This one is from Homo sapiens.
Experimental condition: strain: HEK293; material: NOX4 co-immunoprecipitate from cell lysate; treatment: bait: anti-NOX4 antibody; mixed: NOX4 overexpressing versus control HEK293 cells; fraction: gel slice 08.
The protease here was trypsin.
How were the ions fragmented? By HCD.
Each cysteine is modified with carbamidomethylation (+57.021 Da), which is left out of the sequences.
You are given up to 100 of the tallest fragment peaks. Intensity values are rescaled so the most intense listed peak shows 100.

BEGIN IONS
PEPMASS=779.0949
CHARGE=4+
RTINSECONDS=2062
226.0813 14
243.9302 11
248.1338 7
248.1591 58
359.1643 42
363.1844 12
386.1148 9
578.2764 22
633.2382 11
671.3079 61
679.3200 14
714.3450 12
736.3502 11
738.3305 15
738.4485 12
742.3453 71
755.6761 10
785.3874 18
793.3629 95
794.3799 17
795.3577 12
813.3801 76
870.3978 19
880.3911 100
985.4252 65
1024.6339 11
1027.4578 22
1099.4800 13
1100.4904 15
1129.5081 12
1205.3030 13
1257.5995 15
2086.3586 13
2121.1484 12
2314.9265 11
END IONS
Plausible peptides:
* DSRPSQAAGDNQGDEAKEQTFSGGTSQDTK with an M+1 precursor | 0.90
Modified residues: none
Molecular formula: C123H194N40O55
Cleavages seen: 15 of 29
From protein: Thyroid hormone receptor-associated protein 3 (THRAP3, Q9Y2W1)
Location: 186-215
Taxon: Homo sapiens
Neutral mass: 3112.350 Da (M+1 peak)
Stretches of unproven order: D1-R3, P4-Q6, Q12-T20, S26-Q27, T29-K30
What each peak is: 248.1591 = y2, 363.1844 = y3, 578.2764 = y5, 679.3200 = y6, 736.3502 = y7, 793.3629 = y8, 880.3911 = y9, 1027.4578 = y10, 359.1643 = b3, 671.3079 = b6, 742.3453 = b7, 813.3801 = b8, 870.3978 = b9, 985.4252 = b10, 1099.4800 = b11, 795.3577 = b8-H2O, 714.3450 = a7, 785.3874 = a8, 1100.4904 = b11 isotope